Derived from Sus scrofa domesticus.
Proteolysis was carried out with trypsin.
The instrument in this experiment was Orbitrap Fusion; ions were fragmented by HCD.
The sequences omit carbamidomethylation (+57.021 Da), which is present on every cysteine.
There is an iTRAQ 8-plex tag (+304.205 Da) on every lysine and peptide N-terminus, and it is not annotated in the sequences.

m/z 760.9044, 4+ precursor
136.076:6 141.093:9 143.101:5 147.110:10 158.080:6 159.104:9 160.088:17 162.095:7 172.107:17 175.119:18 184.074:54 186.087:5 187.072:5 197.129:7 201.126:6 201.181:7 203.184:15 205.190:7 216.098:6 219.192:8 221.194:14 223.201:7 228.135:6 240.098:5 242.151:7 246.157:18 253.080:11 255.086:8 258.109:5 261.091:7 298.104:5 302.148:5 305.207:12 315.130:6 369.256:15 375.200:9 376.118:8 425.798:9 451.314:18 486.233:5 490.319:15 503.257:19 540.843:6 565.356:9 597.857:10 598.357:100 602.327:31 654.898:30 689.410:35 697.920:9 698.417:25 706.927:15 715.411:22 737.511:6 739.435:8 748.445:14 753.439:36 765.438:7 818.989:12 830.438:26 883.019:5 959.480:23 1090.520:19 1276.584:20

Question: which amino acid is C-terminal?
Arginine, i.e. R.

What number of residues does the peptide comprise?
Length: 21 residues.

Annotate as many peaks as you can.
b5^2 (598.36); b8-H2O^2 (753.44); b7-H2O^2 (689.41); y5 (602.33); b6^2 (654.90); y7 (830.44); b7^2 (698.42); y8 (959.48); y6 (715.41); y11 (1276.58); y4 (503.26); y9 (1090.52); y2 (246.16); y1 (175.12); b1^2 (369.26); b3^2 (490.32); b9^2 (818.99); b2^2 (425.80); y3 (375.20); internal-MED (376.12); internal-QI (242.15); internal-EM (261.09); b1 (737.51); internal-QGE (315.13); b4^2 (540.84); internal-SQ (216.10); internal-VQ (228.14); internal-GE (187.07); internal-QE (258.11); internal-QE-H2O (240.10); y4-NH3 (486.23); internal-QG (186.09); b10^2 (883.02)

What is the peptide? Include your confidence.
KLETDISQIQGEMEDIVQEAR, probability 99%

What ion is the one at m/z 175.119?
The annotation at m/z 175.119 is y1, which stands for the last residue (R), charge 1+.